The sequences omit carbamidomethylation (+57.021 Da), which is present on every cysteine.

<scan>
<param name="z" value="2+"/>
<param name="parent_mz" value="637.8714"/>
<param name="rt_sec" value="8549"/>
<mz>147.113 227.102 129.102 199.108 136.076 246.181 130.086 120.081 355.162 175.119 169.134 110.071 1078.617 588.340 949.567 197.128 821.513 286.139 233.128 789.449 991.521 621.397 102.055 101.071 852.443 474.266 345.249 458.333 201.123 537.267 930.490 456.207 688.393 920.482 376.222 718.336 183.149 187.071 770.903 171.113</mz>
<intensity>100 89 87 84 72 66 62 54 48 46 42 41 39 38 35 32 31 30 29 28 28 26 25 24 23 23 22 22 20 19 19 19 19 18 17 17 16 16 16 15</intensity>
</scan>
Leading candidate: VPEQTVYLVVK (0.99)
Modifications: none
Elemental formula: C60H99N13O17
Monoisotopic mass: 1273.7282 Da
Mass error: +0.0 ppm
Explained intensity: 72%
Measured neutral mass: 1273.728 Da
Peptide ends: one end was not made by the enzyme
Matched peaks: 101.071 = imm Q; 102.055 = imm E; 129.102 = y1-H2O; 130.086 = y1-NH3; 136.076 = imm Y; 147.113 = y1; 169.134 = a2; 197.128 = b2; 199.108 = int PE-CO; 201.123 = int TV; 227.102 = int PE; 246.181 = y2; 345.249 = y3; 355.162 = int PEQ; 376.222 = int VYL; 456.207 = int PEQT; 458.333 = y4; 537.267 = b5-H2O; 588.340 = y10^2; 621.397 = y5; 718.336 = int PEQTVY; 821.513 = y7; 930.490 = b8; 949.567 = y8; 1078.617 = y9

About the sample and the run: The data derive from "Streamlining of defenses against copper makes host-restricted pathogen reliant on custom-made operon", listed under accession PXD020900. The sample was obtained from Bordetella bronchiseptica. Enzymatic digestion was performed using trypsin. The peptides were measured on Q Exactive.